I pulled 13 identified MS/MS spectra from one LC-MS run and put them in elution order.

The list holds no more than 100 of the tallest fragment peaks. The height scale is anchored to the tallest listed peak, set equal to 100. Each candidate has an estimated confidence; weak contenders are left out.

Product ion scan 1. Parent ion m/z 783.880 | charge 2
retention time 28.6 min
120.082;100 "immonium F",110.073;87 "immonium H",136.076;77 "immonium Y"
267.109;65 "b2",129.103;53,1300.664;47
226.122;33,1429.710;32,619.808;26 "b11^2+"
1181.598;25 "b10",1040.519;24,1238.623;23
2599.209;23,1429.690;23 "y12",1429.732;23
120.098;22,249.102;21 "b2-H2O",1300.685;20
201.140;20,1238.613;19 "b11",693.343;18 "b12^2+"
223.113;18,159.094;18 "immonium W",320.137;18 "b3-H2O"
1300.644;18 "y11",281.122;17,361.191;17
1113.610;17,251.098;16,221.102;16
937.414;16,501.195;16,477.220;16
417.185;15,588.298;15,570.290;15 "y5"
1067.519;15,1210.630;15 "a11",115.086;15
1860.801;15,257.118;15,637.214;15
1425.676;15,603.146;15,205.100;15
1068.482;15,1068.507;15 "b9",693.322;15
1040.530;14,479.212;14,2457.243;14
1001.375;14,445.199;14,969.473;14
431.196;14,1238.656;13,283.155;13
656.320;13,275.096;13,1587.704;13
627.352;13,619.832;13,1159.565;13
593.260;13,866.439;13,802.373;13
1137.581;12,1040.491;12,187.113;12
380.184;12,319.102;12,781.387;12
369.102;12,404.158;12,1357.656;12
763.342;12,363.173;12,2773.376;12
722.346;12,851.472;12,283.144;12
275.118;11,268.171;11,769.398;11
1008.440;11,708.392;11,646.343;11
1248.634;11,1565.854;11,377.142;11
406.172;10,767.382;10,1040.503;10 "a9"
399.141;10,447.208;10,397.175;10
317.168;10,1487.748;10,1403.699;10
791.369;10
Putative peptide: HEATLRCWALGFY
Match probability: 0.99

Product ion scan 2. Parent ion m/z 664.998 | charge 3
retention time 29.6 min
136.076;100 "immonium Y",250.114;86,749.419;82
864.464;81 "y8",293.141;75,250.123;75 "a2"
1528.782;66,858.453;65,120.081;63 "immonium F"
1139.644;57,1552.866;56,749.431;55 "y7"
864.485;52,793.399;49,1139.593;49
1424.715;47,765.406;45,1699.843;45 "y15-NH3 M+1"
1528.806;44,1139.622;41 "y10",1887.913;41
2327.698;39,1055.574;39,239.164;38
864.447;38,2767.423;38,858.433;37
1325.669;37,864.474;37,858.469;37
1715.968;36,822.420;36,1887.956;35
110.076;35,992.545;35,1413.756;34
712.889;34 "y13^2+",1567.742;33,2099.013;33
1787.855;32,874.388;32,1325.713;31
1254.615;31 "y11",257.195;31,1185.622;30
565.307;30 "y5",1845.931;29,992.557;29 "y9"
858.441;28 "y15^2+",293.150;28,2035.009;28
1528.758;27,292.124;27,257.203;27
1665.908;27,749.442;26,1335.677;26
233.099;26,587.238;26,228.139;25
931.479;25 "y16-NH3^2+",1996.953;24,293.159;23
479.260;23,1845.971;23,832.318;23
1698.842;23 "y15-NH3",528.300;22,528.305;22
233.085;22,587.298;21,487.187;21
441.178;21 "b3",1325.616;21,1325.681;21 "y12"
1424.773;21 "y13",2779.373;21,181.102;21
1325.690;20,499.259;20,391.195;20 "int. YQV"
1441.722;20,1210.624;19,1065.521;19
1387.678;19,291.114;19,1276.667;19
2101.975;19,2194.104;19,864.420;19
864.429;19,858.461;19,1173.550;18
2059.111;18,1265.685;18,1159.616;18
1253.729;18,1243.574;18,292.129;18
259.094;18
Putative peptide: NYYQVADFKDALARVYG
Match probability: 0.99

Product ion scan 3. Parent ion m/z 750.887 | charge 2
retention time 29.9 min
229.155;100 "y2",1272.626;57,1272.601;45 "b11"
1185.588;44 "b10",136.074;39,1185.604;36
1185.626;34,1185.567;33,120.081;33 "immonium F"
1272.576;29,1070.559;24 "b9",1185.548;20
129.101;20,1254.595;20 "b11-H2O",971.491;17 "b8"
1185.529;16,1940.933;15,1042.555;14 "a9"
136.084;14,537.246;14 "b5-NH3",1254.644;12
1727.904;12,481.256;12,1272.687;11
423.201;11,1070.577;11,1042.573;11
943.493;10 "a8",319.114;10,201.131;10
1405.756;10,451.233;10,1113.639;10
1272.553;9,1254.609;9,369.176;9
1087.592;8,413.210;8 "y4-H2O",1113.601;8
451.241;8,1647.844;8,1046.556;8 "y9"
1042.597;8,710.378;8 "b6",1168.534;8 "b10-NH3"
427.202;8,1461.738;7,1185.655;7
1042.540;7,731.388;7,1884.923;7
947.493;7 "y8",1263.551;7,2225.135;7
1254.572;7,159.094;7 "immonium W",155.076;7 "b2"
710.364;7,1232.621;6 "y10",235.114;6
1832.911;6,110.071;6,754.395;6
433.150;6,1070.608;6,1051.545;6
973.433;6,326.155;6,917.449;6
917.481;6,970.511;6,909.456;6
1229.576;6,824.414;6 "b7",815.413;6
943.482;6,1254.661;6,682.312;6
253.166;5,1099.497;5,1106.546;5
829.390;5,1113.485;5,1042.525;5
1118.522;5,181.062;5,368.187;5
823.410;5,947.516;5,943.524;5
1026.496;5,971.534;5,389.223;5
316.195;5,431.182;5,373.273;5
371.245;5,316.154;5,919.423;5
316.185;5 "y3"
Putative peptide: GPNWVRNFVDSPI
Match probability: 0.99

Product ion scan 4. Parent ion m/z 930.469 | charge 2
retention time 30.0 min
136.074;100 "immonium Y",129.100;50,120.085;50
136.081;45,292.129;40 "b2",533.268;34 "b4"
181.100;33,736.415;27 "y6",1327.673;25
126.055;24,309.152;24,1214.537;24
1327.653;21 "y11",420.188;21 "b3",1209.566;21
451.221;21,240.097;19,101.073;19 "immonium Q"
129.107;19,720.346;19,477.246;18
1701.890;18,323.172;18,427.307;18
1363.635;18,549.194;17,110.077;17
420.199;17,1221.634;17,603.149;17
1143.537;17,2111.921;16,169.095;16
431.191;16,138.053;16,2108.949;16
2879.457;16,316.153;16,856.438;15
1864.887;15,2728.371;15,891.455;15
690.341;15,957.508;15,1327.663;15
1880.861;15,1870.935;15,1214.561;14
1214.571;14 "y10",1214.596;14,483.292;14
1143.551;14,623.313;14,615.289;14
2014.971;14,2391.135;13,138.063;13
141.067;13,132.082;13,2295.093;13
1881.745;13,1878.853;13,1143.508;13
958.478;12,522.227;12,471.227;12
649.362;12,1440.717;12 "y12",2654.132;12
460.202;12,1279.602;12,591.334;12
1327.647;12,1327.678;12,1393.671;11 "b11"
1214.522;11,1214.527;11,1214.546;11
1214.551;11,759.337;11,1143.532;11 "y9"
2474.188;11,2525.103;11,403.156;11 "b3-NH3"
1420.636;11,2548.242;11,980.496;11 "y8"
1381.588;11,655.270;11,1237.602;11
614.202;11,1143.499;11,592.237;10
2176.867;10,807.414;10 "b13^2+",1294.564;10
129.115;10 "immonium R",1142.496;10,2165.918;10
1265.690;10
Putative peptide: YQQLLAYEDRLYGDI
Match probability: 0.98

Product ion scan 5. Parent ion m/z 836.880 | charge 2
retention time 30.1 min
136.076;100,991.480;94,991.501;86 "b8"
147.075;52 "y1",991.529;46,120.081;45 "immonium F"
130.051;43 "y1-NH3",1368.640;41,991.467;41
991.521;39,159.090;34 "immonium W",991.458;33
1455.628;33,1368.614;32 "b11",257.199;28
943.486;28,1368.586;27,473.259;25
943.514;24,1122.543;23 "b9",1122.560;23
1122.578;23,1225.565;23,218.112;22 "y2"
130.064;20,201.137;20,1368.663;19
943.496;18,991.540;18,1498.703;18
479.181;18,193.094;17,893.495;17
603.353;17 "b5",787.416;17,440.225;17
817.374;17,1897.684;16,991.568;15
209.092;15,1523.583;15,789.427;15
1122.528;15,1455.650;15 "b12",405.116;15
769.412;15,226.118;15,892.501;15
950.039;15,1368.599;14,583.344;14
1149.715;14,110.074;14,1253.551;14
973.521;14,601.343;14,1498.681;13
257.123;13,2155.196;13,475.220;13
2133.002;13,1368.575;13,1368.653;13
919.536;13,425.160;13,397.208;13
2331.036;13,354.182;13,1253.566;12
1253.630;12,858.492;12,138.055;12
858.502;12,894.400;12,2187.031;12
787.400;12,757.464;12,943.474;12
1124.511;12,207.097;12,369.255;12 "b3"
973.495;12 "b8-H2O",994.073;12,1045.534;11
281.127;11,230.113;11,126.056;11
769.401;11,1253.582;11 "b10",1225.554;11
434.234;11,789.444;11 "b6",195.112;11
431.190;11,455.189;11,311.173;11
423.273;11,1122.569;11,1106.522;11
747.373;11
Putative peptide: LVRSFWSDMMDSAQ
Match probability: 0.99

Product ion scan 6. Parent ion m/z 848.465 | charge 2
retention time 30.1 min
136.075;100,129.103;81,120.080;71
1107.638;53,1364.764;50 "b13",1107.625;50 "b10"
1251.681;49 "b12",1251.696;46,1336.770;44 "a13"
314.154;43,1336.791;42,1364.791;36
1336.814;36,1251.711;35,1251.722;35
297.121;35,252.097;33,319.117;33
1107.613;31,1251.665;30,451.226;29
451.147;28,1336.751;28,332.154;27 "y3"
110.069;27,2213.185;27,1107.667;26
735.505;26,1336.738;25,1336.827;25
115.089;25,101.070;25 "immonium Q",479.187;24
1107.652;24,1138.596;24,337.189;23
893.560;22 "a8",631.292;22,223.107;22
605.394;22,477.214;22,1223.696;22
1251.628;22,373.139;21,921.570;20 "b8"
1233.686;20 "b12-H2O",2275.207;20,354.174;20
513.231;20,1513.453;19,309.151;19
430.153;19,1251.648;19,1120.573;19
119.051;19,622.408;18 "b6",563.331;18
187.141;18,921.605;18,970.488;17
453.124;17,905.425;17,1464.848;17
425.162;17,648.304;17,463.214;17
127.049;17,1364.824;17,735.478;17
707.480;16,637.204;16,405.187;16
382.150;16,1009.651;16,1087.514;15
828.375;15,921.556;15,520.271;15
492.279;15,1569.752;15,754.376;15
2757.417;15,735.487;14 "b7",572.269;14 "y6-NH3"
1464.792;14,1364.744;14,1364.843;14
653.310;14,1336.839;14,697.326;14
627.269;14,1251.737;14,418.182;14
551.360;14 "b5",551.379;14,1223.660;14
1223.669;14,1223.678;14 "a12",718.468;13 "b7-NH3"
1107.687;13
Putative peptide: LPAIRALWADSGIQNA
Match probability: 0.90

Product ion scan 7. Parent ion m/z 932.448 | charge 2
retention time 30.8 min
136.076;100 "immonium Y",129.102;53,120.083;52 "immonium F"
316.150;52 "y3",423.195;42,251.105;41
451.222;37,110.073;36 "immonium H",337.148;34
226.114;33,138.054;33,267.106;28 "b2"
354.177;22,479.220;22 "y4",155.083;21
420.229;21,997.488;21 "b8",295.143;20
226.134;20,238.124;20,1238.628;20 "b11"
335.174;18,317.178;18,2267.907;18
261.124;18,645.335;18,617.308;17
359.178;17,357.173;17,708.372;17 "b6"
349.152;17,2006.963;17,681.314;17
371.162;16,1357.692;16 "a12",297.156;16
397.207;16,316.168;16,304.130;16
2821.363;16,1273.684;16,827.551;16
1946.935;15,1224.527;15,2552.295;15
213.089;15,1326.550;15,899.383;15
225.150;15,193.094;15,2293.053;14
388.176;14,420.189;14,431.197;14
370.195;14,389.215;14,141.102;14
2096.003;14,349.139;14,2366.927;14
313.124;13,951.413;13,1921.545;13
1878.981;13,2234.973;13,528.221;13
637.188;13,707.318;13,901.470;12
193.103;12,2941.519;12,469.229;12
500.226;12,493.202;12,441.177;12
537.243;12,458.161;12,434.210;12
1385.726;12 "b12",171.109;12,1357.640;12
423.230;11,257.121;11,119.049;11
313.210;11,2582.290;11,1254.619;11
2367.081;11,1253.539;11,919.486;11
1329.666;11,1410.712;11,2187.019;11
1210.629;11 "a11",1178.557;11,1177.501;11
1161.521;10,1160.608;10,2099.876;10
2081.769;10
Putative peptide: HEATLRCWALGFYPAE
Match probability: 0.90

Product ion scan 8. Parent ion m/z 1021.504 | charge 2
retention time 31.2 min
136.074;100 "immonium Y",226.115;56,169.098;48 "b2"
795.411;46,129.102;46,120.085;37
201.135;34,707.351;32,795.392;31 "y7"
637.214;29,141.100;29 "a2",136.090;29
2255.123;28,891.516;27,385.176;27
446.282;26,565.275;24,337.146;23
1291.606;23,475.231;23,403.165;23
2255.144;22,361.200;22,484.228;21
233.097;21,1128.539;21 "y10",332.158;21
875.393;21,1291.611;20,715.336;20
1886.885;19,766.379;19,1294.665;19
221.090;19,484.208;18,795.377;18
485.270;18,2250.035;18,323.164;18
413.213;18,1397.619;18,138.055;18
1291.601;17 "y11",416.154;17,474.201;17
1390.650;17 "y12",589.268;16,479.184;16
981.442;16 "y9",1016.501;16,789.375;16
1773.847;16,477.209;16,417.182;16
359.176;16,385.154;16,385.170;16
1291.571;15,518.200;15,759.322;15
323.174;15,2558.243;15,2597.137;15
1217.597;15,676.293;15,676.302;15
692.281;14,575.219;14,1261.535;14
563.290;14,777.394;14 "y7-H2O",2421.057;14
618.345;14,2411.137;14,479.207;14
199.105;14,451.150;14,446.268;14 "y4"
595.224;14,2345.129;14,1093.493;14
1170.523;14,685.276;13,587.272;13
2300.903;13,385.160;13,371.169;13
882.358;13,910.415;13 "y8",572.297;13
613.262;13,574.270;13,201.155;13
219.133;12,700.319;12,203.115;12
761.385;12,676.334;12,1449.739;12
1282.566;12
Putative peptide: APVPTGEVYFADSFDRGTL
Match probability: 0.90

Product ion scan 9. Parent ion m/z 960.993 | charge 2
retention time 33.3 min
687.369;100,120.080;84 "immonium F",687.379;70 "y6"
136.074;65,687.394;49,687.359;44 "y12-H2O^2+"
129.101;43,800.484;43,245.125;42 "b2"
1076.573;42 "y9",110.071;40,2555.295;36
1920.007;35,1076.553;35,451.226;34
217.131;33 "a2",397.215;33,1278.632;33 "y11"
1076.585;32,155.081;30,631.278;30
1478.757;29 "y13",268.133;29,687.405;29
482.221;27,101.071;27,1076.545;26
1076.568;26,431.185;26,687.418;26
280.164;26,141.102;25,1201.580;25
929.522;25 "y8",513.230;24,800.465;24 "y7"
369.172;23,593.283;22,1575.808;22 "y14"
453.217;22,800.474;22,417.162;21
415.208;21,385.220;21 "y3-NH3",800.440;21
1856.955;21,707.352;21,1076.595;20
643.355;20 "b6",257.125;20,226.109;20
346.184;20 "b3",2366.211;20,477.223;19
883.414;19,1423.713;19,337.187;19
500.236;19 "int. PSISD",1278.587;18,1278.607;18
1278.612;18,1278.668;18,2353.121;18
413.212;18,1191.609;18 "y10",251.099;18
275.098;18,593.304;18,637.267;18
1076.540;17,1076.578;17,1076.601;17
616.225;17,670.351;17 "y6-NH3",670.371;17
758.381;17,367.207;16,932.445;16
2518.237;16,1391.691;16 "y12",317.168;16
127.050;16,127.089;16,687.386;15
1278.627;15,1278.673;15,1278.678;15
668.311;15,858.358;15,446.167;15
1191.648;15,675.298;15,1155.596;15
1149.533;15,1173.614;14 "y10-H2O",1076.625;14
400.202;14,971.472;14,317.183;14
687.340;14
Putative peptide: FPTPSISDFEIPTSNIR
Match probability: 0.99

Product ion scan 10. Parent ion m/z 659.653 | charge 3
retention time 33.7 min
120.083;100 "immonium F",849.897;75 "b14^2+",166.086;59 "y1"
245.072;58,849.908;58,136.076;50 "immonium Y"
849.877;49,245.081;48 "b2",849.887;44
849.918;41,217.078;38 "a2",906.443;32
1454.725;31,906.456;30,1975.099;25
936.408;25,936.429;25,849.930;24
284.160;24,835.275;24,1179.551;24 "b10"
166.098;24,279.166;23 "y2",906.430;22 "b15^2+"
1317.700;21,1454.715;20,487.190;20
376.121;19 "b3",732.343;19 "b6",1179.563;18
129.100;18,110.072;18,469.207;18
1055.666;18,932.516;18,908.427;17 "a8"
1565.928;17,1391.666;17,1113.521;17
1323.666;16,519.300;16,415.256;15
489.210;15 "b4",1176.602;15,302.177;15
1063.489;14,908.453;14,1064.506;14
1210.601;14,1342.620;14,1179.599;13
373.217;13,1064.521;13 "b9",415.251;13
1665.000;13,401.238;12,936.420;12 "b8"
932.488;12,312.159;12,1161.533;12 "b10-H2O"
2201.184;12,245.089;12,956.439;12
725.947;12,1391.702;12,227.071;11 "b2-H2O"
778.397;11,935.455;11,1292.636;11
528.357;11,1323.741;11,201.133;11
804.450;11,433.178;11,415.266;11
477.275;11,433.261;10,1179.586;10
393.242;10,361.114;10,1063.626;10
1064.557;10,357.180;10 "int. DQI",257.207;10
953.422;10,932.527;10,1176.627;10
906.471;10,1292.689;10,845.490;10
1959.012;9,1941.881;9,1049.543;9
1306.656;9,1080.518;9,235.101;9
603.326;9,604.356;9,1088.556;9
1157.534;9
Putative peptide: DEMLSRGFKDQIYDIF
Match probability: 0.99

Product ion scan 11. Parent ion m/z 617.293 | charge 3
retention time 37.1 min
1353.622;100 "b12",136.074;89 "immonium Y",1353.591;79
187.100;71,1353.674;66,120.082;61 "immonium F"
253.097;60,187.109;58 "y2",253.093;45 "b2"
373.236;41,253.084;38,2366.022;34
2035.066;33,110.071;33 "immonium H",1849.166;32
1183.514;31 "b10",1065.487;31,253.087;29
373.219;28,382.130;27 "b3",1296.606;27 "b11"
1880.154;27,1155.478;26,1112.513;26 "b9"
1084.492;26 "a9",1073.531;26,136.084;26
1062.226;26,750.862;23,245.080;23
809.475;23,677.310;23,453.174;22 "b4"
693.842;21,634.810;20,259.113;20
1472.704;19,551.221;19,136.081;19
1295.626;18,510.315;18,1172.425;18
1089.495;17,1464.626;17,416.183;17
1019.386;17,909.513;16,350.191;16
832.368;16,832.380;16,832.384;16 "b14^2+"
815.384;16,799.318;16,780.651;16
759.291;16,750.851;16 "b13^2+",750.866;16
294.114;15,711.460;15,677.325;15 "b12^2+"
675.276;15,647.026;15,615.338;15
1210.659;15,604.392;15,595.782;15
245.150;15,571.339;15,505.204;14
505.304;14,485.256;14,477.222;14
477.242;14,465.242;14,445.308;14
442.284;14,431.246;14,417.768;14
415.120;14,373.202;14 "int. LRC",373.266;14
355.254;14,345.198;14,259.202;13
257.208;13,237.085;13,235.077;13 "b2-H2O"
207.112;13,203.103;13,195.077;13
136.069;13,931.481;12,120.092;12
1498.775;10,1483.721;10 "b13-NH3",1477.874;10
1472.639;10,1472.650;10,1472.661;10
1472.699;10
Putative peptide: DHEATLRCWALGFYPA
Match probability: 0.99

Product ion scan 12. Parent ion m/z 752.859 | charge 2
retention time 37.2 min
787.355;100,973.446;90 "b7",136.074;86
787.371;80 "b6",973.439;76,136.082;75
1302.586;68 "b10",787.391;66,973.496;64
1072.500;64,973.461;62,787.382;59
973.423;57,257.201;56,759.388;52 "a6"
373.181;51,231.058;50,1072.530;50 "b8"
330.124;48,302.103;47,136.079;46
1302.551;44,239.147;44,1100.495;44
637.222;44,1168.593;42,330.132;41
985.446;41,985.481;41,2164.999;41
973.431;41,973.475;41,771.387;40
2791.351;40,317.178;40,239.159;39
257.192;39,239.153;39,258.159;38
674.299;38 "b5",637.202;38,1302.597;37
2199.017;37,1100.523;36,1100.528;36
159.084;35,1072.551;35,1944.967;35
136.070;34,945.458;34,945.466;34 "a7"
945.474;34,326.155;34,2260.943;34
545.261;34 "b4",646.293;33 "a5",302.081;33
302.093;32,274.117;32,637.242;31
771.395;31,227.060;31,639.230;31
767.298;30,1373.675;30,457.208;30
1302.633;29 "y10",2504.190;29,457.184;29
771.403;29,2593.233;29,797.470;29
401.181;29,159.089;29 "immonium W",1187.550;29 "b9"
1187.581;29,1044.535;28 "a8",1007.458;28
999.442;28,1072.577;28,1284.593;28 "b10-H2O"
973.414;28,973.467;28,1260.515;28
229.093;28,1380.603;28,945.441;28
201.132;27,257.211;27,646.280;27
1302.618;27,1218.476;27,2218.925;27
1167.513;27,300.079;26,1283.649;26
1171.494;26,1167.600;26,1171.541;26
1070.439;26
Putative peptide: SDWRELWVDDAI
Match probability: 0.90

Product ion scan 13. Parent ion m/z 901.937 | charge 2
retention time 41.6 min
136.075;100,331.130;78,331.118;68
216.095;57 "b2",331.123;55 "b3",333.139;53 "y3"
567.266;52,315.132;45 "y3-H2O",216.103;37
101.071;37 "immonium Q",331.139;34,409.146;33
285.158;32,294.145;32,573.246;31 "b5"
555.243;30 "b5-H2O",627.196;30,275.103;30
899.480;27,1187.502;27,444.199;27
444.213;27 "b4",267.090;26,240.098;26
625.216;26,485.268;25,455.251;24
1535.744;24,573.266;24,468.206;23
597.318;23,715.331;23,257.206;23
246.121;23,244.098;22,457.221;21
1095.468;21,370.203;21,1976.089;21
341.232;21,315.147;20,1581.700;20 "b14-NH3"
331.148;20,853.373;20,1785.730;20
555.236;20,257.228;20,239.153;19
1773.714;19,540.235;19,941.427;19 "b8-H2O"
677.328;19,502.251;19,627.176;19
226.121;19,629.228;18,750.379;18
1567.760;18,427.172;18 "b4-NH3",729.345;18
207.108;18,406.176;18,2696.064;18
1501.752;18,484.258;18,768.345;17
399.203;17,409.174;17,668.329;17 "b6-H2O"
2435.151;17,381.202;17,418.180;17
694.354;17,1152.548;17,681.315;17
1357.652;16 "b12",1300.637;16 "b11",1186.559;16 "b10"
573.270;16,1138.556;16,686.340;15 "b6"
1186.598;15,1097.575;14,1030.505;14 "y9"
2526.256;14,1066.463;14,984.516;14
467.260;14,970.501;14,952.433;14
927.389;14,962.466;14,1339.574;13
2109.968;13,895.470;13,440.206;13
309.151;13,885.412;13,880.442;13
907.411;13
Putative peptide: SQDLELSWNLNGLQAD
Match probability: 0.99

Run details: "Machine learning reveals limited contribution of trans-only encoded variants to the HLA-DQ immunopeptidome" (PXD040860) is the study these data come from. Taxon: Homo sapiens. Conditions of this sample: run type: fraction series; strain: IHW09004; material: HLA-homozygous B lymphoblastoid cells; medium: RPMI with 15% fetal bovine serum and sodium pyruvate; extract: HLA-DQ-bound peptides (SPVL3 antibody affinity eluate); fraction: RP-HPLC fraction 25. No protease was used to prepare these peptides. These spectra were measured on TripleTOF 5600.